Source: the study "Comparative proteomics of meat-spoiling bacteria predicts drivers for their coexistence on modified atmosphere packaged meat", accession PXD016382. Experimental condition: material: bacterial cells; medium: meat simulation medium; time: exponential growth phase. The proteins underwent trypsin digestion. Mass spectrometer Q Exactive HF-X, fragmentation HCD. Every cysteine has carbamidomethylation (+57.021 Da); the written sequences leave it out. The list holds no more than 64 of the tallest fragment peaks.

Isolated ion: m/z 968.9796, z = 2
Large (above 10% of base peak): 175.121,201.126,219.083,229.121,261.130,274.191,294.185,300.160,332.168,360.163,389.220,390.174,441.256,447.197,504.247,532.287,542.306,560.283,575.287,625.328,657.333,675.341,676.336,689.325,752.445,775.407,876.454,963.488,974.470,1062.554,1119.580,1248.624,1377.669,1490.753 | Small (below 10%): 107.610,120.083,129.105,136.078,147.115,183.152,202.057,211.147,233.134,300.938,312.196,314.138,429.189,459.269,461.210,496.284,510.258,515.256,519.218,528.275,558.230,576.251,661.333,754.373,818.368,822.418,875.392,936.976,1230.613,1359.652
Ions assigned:
- y1 +R, 175.121
- y2 +V, 274.191
- y3 +D, 389.220
- y4 +D, 504.247
- y5 +A, 575.287
- y6 +T, 676.336
- y7 +V, 775.407
- y8 +T, 876.454
- y9 +S, 963.488
- y10 +V, 1062.554
- y11 +G, 1119.580
- y12 +E, 1248.624
- y13 +E, 1377.669
- y14 +L, 1490.753
- b2 +DL, 229.121
- b3 +A, 300.160
- b4 +M[+15.9949], 447.197
- b5 +L, 560.283
- b6 +E, 689.325
- b7 +E, 818.368
- b8 +G, 875.392
- b9 +V, 974.470
- y12-18, 1230.613
- y13-18, 1359.652
- b4-18, 429.189
- b5-64, 496.284
- b6-64, 625.328
- b7-64, 754.373
- a2, 201.126
- a5, 532.287
- a6, 661.333
- prec-64(2+), 936.976
- AM[+15.9949] internal, 219.083
- M[+15.9949]L-28 internal, 233.134
- M[+15.9949]L internal, 261.130
- LAM[+15.9949] internal, 332.168
- M[+15.9949]LE internal, 390.174
- AM[+15.9949]LE internal, 461.210
- M[+15.9949]LEE internal, 519.218
Best match: DLAM[+15.9949]LEEGVSTVTADDVR, probability 99%
Chemical formula: C79H133N21O33S; Monoisotopic mass: 1935.9095 Da; Error: +18.1 ppm; Matched intensity: 74%; Cleavages seen: 16 of 17; Measured neutral mass: 1935.945 Da